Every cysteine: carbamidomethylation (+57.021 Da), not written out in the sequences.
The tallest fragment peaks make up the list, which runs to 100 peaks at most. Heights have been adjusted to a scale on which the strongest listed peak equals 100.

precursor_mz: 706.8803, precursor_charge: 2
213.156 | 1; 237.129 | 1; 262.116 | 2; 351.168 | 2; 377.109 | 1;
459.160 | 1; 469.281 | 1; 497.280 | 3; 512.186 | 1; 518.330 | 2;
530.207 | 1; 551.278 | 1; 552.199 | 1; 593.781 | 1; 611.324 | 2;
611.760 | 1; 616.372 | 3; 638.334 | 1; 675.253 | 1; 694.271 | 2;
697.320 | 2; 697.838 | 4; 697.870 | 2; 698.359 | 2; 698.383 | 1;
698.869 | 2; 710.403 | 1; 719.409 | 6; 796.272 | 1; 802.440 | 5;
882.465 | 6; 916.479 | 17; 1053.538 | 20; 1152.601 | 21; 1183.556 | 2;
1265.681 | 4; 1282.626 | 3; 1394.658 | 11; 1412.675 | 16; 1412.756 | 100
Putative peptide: FIVHNGEINTIR
Estimated confidence: 0.99
Not ruled out: none
Elemental formula: C63H101N19O18
Mass error: -7.9 ppm
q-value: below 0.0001
Assigned peaks: 1412.756 prec, 1152.601 y10, 1053.538 y9, 916.479 y8, 802.440 y7, 1265.681 y11, 616.372 y5, 497.280 b4, 611.324 b5, 697.870 prec-18^2, 698.359 prec-17^2
Apparently also in the isolation window: EVDDAYMAELKK (2+, m/z 706.34): 530.207 b5, 719.409 y6, 882.465 y7, 1183.556 y10, 1282.626 y11

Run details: The digestion used trypsin.